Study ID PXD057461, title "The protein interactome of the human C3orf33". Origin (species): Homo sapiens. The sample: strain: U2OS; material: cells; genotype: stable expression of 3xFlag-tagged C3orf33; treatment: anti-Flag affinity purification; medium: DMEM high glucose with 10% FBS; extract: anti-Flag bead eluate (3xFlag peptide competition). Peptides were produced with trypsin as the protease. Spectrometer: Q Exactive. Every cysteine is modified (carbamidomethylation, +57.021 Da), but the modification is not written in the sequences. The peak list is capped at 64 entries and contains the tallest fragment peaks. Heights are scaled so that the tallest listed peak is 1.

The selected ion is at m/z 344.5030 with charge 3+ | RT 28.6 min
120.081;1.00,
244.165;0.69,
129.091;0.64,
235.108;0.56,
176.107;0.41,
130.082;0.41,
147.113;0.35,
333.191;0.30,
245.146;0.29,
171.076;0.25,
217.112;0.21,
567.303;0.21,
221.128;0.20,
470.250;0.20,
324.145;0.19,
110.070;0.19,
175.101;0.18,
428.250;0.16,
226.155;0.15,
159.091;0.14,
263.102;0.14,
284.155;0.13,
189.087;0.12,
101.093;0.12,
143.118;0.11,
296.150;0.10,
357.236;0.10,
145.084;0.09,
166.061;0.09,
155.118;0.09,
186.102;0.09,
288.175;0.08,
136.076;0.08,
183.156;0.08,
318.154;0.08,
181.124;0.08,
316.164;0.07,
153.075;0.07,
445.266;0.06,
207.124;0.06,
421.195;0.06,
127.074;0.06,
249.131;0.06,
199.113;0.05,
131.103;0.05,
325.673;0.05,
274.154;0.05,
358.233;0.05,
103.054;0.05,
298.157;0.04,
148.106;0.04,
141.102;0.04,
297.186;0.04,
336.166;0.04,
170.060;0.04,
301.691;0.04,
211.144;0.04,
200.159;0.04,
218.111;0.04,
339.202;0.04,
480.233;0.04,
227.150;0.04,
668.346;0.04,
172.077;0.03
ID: TDFTPHWK, very strong
Precursor error: -0.1 ppm | Bonds covered: 5 of 7 | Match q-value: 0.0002 | From protein: Transcriptional repressor p66-beta (GATAD2B, Q8WXI9) | Residues: 425-432
Identified fragments:
120.081;1.00 = imm F,
244.165;0.69 = ?,
129.091;0.64 = ?,
235.108;0.56 = ?,
176.107;0.41 = ?,
130.082;0.41 = ?,
147.113;0.35 = y1,
333.191;0.30 = y2,
245.146;0.29 = ?,
171.076;0.25 = ?,
217.112;0.21 = ?,
567.303;0.21 = y4,
221.128;0.20 = ?,
470.250;0.20 = y3,
324.145;0.19 = ?,
110.070;0.19 = imm H,
175.101;0.18 = ?,
428.250;0.16 = ?,
226.155;0.15 = ?,
159.091;0.14 = imm W,
263.102;0.14 = ?,
284.155;0.13 = y4^2,
189.087;0.12 = a2,
101.093;0.12 = ?,
143.118;0.11 = ?,
296.150;0.10 = ?,
357.236;0.10 = ?,
145.084;0.09 = ?,
166.061;0.09 = ?,
155.118;0.09 = ?,
186.102;0.09 = ?,
288.175;0.08 = ?,
136.076;0.08 = ?,
183.156;0.08 = ?,
318.154;0.08 = internal TPH-18,
181.124;0.08 = ?,
316.164;0.07 = y2-17,
153.075;0.07 = ?,
445.266;0.06 = ?,
207.124;0.06 = ?,
421.195;0.06 = internal PHW,
127.074;0.06 = ?,
249.131;0.06 = ?,
199.113;0.05 = ?,
131.103;0.05 = ?,
325.673;0.05 = y5-18^2,
274.154;0.05 = ?,
358.233;0.05 = ?,
103.054;0.05 = ?,
298.157;0.04 = ?,
148.106;0.04 = ?,
141.102;0.04 = ?,
297.186;0.04 = ?,
336.166;0.04 = internal TPH,
170.060;0.04 = ?,
301.691;0.04 = ?,
211.144;0.04 = ?,
200.159;0.04 = ?,
218.111;0.04 = ?,
339.202;0.04 = ?,
480.233;0.04 = ?,
227.150;0.04 = ?,
668.346;0.04 = y5,
172.077;0.03 = ?